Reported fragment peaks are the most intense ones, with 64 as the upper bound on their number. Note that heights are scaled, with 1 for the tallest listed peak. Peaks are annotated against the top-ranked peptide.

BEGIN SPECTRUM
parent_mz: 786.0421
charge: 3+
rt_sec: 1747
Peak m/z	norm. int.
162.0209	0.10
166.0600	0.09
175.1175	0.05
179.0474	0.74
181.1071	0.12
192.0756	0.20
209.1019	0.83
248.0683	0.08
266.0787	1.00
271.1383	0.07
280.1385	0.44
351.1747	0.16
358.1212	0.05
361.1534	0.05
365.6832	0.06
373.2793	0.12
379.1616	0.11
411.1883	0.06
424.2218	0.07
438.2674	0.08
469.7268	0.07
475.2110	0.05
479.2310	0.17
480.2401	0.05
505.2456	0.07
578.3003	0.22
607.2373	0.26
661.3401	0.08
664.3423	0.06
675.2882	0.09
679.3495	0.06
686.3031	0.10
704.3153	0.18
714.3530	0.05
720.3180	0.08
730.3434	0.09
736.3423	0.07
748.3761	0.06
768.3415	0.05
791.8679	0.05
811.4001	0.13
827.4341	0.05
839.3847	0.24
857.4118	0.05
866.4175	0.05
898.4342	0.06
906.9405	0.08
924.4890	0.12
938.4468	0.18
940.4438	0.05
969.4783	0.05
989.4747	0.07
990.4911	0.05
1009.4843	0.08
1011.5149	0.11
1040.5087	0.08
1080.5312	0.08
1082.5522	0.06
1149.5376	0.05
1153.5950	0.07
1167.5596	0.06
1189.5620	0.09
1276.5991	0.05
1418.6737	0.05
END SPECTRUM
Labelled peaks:
* 266.08 = y(2)
* 209.10 = b(2)
* 179.05 = y(1)
* 280.14 = b(3)
* 839.38 = b(8)
* 578.30 = b(6)
* 938.45 = b(9)
* 479.23 = b(5)
* 351.17 = b(4)
* 181.11 = a(2)
* 379.16 = y(3)
* 1189.56 = y(10)
* 1080.53 = b(11)
* 661.34 = b(7)-H2O
* 248.07 = y(2)-H2O
* 1009.48 = b(10)
* 906.94 = b(18)-H2O^2+
* 989.47 = b(19)^2+
* 271.14 = internal AAQ
* 469.73 = b(9)^2+
* 505.25 = b(10)^2+
* 664.34 = internal PHKDSV
* 1167.56 = b(12)
* 411.19 = b(8)-H2O^2+
* 679.35 = b(7)
* 866.42 = b(17)^2+
* 361.15 = y(3)-H2O
* 1418.67 = y(13)
* 1149.54 = b(12)-H2O
* 857.41 = b(17)-H2O^2+
* 1276.60 = y(11)
Putative peptide: AHAAQVTC[+57.0215]VAASPHKDSVFLSC[+57.0215]
Certainty: 0.99
Mods: carbamidomethylation on C8 and carbamidomethylation on C22
Formula: C100H158N30O32S2
Calculated mass: 2355.1100 Da
Share of listed intensity explained: 66%
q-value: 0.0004
Protein match: Methylosome protein WDR77 (WDR77, Q9BQA1)
Position in protein: 165-186
Organism: Homo sapiens

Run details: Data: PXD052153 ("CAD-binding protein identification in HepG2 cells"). Species sampled: Homo sapiens. The protein sample was treated with trypsin for digestion. How were the spectra acquired? On Q Exactive, using HCD.